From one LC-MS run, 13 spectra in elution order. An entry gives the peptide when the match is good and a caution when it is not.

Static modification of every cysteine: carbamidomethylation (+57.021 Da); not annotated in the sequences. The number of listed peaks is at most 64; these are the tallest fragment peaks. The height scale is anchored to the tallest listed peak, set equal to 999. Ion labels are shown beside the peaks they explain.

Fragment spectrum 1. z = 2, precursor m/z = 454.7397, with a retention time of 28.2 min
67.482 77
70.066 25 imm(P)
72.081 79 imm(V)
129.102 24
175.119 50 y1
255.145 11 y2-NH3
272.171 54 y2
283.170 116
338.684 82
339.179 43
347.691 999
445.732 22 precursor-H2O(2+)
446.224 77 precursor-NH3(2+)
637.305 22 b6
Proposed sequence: TVANHNPR
Match probability: 0.50
Not ruled out: something else (prob. 0.50)

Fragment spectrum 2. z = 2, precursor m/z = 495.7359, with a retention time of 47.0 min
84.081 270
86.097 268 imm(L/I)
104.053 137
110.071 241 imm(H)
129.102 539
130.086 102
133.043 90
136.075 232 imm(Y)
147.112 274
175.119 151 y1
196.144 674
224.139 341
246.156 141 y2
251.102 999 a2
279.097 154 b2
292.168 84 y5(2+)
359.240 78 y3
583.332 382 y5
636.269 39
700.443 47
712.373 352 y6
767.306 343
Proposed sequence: DYESHLAR
Match probability: 0.90
Not ruled out: none

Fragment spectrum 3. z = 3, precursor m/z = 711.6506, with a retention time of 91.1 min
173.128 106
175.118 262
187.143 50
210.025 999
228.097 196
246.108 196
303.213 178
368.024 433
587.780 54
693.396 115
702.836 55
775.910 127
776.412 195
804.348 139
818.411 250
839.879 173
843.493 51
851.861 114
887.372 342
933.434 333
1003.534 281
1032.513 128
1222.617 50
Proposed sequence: no reliable match

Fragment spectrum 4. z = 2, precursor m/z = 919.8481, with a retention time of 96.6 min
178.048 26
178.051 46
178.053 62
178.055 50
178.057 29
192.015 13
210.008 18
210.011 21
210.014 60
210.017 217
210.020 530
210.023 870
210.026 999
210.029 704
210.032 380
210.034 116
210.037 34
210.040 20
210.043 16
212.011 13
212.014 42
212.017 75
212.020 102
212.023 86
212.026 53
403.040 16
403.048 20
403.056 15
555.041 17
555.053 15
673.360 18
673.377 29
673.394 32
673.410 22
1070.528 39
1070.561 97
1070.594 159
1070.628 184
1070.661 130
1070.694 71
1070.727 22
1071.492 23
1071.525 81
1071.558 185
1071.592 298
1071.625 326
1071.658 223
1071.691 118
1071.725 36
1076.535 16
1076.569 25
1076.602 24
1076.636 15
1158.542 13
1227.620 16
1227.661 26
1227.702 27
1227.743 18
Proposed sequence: no reliable match

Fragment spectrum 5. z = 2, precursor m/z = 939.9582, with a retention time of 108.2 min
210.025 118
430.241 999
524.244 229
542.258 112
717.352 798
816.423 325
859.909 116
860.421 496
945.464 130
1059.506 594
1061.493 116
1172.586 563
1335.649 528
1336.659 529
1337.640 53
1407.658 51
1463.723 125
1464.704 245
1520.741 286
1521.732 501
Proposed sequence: no peptide assigned

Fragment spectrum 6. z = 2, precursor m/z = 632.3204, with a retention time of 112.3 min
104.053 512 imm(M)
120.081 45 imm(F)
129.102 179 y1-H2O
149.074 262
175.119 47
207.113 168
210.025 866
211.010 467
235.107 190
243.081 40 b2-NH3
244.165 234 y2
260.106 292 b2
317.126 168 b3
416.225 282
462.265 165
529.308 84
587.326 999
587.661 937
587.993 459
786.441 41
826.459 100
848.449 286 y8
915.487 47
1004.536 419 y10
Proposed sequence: MQGVGTFVAEPK
Match probability: 0.75
Not ruled out: something else (prob. 0.25)
Likely also present: SFLEEKLPGSR, charge 2, m/z 631.84; its peaks: y1 175.119, b2 235.107, y4 416.225, y5 529.308, y7 786.441, y8 915.487

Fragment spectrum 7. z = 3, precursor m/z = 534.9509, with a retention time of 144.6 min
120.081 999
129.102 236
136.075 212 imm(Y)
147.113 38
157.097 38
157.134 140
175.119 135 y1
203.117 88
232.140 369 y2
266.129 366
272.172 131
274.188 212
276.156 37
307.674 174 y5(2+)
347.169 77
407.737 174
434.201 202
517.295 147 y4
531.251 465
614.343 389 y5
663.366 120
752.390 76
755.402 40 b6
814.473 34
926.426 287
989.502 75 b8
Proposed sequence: LQIREDYAPWVGR
Match probability: 0.90
Not ruled out: none

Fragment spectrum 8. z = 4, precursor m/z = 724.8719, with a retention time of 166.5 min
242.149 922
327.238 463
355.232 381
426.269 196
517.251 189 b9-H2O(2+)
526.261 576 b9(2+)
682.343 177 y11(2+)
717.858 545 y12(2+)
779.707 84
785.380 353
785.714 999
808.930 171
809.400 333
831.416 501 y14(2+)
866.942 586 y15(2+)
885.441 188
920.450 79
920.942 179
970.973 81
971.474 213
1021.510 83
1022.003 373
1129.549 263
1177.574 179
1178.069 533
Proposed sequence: LLHFHMGSQIANLADYQHGFKEAIR
Match probability: 0.60
Not ruled out: something else (prob. 0.40)

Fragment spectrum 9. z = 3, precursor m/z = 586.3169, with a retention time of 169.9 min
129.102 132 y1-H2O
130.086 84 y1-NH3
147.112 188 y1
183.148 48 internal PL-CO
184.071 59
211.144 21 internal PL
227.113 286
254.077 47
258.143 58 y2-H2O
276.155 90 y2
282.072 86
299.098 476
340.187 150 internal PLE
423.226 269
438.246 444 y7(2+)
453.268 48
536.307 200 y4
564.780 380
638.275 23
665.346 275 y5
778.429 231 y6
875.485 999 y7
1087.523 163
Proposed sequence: YLRGGFSTPLEFIEK
Match probability: 0.60
Not ruled out: YLRGGFSTLPEFIEK (prob. 0.15); something else (prob. 0.25)
These differ by one swap of neighbours.

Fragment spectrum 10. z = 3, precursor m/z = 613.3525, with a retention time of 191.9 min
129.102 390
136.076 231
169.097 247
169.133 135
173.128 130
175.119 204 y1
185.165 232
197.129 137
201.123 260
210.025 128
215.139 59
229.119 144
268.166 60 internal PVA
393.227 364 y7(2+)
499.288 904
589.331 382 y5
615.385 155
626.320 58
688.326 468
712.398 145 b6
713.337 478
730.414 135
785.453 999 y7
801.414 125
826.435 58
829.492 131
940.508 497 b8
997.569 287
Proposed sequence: KQNIDILDIPVAEITR
Match probability: 0.90
Not ruled out: none

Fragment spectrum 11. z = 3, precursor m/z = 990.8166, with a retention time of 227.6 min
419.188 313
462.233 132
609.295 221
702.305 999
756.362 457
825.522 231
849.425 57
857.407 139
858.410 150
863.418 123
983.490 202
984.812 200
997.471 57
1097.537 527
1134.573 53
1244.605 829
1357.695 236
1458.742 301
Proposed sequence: unknown

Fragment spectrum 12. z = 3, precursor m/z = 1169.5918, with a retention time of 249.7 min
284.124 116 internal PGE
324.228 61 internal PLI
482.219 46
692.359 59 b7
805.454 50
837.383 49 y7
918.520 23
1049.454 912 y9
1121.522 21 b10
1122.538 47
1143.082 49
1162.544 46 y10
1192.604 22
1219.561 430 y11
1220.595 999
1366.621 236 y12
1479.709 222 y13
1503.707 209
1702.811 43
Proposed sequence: IAAIEGHWENKPGEATPLILFGIPDMEAETTR
Match probability: 0.90
Not ruled out: none

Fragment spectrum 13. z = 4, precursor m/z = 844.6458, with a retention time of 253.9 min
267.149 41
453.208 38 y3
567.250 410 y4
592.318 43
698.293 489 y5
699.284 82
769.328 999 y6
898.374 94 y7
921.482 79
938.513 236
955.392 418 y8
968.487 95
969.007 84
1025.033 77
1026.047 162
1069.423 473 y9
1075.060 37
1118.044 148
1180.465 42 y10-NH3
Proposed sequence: VLTGYDSLM(ox)TTNLLHGFLWQNGEAMNYDR
Match probability: 0.90
Not ruled out: none

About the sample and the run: Species of origin: Pseudomonas putida KT2440. Sample conditions: strain: PaW85 (KT2440 isogenic); material: whole cells; genotype: rluA deletion; medium: M9 glucose + casamino acids; time: mid-log phase. Proteolytic enzyme: trypsin. Instrument used: LTQ Orbitrap XL.